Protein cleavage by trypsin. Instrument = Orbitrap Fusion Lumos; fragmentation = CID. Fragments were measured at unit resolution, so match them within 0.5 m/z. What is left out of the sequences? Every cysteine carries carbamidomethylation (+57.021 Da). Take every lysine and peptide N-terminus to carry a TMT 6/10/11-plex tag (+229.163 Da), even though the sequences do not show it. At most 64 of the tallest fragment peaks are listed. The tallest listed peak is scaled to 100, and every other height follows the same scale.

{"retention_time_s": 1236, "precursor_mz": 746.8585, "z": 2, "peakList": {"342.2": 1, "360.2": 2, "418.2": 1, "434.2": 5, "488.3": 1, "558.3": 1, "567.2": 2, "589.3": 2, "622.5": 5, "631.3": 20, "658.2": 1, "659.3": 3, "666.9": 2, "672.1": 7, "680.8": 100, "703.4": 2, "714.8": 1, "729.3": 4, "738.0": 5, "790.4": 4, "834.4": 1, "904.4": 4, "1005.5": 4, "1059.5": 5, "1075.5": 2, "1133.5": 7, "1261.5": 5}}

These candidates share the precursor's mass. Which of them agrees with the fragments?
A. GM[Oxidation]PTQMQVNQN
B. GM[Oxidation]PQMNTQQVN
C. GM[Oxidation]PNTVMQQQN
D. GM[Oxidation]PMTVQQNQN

Best fit: B
Tally of matched b and y ions: 2 for A, 13 for B, 2 for C and 3 for D.

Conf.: very high, 98%
Peak annotations:
mz,ion
342.2,y3-H2O
360.2,y3
434.2,b2
488.3,y4
589.3,y5
631.3,a4
659.3,b4
703.4,y6
738.0,precursor-H2O 2+
790.4,b5
834.4,y7
904.4,b6
1005.5,b7
1059.5,y9
1133.5,b8
1261.5,b9